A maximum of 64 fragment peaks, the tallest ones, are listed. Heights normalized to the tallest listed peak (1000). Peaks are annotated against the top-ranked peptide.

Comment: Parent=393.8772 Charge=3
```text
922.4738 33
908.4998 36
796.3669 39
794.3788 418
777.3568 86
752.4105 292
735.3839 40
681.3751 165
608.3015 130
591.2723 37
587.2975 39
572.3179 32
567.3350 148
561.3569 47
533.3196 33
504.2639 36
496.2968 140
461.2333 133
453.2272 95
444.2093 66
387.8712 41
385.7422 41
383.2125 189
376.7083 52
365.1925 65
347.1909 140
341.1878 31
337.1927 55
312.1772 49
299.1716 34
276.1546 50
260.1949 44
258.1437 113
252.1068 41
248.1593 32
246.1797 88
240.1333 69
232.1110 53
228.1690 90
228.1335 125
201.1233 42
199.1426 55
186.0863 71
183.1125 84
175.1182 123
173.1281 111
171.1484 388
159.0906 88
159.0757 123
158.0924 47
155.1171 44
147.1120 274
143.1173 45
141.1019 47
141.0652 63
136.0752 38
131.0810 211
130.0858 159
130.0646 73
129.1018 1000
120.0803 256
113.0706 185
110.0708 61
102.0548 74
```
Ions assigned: 129.1018 = y1-H2O | 794.3788 = y6 | 147.1120 = y1 | 120.0803 = imm(F) | 131.0810 = a2 | 130.0858 = y1-NH3 | 347.1909 = y3 | 461.2333 = y4 | 608.3015 = y5 | 159.0757 = b2 | 258.1437 = b3 | 453.2272 = y7-NH3++ | 159.0906 = imm(W) | 777.3568 = y6-NH3 | 102.0548 = imm(E) | 240.1333 = b3-H2O | 444.2093 = y4-NH3 | 141.0652 = b2-H2O | 276.1546 = y2 | 387.8712 = parent-H2O+++ | 591.2723 = y5-NH3 | 922.4738 = y7 | 572.3179 = b5 | 341.1878 = y8+++
Putative peptide: GTVKWFNAEK - secure, 99%
Modified residues: none
Chemical formula: C55H82N14O15
Calculated mass: 1178.6084 Da
Precursor mass error: +1.2 ppm
Bonds covered: 8 of 9
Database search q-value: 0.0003
From protein: Cold-shock protein (GXM18_07700, A0ABX6J5K1)
Protein positions: 4-13
Protein's organism: Blautia producta
Residues whose order the peaks leave open: G1-T2
Apparently also in the isolation window: VVAGVANALAHR, charge 3, m/z 393.23; its peaks: 175.1182 = y1 | 199.1426 = b2 | 312.1772 = y2 | 383.2125 = y3 | 496.2968 = y4 | 567.3350 = y5 | 681.3751 = y6 | 752.4105 = y7 | 908.4998 = y9

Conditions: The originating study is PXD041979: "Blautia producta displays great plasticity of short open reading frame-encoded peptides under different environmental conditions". This sample is of Blautia producta ATCC 27340 = DSM 2950 origin. The digesting enzyme was trypsin. Peptide fragmentation: HCD.